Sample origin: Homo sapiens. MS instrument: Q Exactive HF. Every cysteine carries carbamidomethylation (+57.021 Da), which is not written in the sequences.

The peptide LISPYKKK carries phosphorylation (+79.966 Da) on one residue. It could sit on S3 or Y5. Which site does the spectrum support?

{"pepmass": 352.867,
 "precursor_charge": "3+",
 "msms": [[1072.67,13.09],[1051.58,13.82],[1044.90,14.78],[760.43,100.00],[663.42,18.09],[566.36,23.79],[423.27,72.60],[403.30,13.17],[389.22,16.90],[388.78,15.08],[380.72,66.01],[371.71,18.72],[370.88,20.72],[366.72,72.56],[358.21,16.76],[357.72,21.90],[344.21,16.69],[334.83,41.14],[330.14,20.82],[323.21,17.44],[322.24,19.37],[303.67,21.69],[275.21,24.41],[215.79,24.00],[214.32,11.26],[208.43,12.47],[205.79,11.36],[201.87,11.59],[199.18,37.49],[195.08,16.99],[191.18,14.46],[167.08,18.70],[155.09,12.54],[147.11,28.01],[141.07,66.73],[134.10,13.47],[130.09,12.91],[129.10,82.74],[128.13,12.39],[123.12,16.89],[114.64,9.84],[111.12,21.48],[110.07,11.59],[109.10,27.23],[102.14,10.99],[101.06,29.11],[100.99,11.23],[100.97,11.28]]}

Placement on S3 fits y4 at 566.36 and y5 at 663.42; placement on Y5 does not. The location is S3: LIS[+79.9663]PYKKK.

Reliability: confident, 99%
Peak labels: {"129.10": "y1-H2O", "130.09": "y1-NH3", "147.11": "y1", "199.18": "a2", "275.21": "y2", "366.72": "y6-H3PO4(2+)", "389.22": "PYK internal", "403.30": "y3", "423.27": "y7-H3PO4(2+)", "566.36": "y4", "663.42": "y5"}